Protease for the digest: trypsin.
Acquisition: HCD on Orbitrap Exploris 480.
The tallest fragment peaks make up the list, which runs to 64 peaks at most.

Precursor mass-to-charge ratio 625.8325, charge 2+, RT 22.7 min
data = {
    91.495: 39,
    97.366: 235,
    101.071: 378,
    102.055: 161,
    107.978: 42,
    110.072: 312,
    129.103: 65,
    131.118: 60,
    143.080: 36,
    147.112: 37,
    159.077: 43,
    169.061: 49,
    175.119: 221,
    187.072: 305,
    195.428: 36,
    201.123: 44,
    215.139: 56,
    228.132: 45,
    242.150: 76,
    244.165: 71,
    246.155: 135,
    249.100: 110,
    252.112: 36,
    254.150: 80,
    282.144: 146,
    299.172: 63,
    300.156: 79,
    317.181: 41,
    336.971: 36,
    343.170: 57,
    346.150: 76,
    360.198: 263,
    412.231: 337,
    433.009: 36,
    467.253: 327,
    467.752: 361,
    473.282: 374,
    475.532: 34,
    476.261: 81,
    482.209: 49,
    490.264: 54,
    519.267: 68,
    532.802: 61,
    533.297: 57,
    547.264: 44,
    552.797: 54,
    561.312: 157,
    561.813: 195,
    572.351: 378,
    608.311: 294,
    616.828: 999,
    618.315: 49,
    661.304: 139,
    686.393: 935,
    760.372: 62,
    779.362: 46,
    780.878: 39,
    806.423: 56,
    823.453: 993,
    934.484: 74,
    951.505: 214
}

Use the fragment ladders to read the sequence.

Neutral precursor mass: 1249.650 Da, from m/z 625.8325 at charge 2+.

y ladder as read from the C-terminus, with water plus a proton (19.018) as the base:
y1 175.119: +156.101 = R
y2 246.155: +71.036 = A
y3 360.198: +114.043 = N
y4 473.282: +113.084 = L/I
y5 572.351: +99.069 = V
y6 686.393: +114.042 = N
y7 823.453: +137.060 = H
y8 951.505: +128.052 = Q
How far from the last y ion to MH+? 299.15 = a gap that could be L/I + W

b ladder as read from the N-terminus, with a proton (1.007) as the base:
b 187.072: +186.065 = a gap that could be W, or A + D, or E + G
b 300.156: +113.084 = L/I

From these steps alone: <gap 186.065>LQHNVLNAR. L = Leu or Ile.

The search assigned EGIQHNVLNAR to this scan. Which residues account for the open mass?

- EG: calculated 186.064, observed 186.065
Total: 1249.653 Da calculated, 1249.650 Da from the precursor.

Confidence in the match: 0.99
Identified fragments: 175.119 [y1], 246.155 [y2], 360.198 [y3], 473.282 [y4], 572.351 [y5], 686.393 [y6], 823.453 [y7], 412.231 [y7 2+], 951.505 [y8], 476.261 [y8 2+], 532.802 [y9 2+], 561.312 [y10 2+], 187.072 [b2], 300.156 [b3], 343.170 [y3-NH3], 806.423 [y7-NH3], 934.484 [y8-NH3], 467.752 [y8-NH3 2+], 552.797 [y10-NH3 2+], 169.061 [b2-H2O], 282.144 [b3-H2O], 547.264 [b5-H2O], 661.304 [b6-H2O], 760.372 [b7-H2O], 102.055 [a1], 159.077 [a2], 616.828 [precursor-H2O 2+], 228.132 [int. LN], 242.150 [int. IQ], 299.172 [int. GIQ], 101.071 [imm. Q], 110.072 [imm. H], 561.813 [y10 2+ iso1]